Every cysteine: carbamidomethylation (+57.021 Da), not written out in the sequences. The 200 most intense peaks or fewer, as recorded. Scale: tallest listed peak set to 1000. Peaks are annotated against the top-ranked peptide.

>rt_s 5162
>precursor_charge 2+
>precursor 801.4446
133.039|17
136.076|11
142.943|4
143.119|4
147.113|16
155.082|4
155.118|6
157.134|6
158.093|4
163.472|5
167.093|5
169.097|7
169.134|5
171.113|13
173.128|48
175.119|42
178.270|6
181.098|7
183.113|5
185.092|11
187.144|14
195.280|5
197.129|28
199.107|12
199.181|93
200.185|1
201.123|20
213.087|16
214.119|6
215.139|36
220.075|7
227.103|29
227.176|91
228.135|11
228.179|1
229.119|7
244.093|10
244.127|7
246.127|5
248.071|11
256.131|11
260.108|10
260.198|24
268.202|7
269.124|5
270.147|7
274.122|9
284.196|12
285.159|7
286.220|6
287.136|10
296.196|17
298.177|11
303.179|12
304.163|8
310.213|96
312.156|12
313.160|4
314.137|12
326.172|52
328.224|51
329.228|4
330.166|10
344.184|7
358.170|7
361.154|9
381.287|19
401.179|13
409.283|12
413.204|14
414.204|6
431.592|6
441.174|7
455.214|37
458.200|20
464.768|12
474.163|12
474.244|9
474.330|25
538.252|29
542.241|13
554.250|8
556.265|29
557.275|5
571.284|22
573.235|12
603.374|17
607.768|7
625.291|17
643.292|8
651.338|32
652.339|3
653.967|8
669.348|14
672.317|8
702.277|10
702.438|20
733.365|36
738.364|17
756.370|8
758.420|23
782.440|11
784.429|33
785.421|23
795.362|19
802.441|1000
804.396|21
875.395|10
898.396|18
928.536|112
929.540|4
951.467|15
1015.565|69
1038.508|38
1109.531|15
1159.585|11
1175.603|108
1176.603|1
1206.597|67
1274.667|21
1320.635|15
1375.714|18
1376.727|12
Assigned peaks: y1 147.113, y2 260.198, y4 474.330, y5 603.374, y6 702.438, y8 928.536, y8++ 464.768, y9 1015.565, y10 1175.603, y11 1274.667, y12 1375.714, b2 227.176, b3 328.224, b3-H2O 310.213, b4-H2O 409.283, a2 199.181, internal VET-H2O 312.156, internal SPE 314.137, internal PEV 326.172, internal VET 330.166, internal ETI 344.184, internal TVC 361.154, internal SPEV 413.204, internal PEVE 455.214, internal CSPE 474.163, internal PEVET 556.265, internal PEVETI 669.348, a2 isotope 200.185, b2 isotope 228.179, internal VET-H2O isotope 313.160, b3 isotope 329.228, internal SPEV isotope 414.204, y8 isotope 929.540, y10 isotope 1176.603, y12 isotope 1376.727
Top candidate: ILTVCSPEVETIIK [99%]
Theoretical neutral mass: 1600.8746 Da

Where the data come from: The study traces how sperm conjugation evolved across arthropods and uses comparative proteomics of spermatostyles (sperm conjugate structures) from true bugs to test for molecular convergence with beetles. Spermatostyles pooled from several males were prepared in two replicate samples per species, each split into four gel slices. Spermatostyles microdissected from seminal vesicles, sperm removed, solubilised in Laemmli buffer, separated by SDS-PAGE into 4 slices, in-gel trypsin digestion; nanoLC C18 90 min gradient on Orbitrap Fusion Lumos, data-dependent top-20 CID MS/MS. The sample: organism: Cuerna striata; material: spermatostyles (pooled from several males); extract: SDS-PAGE gel slice, in-gel tryptic digest; fraction: gel slice 3. Digestion: trypsin. The data come from Orbitrap Fusion Lumos.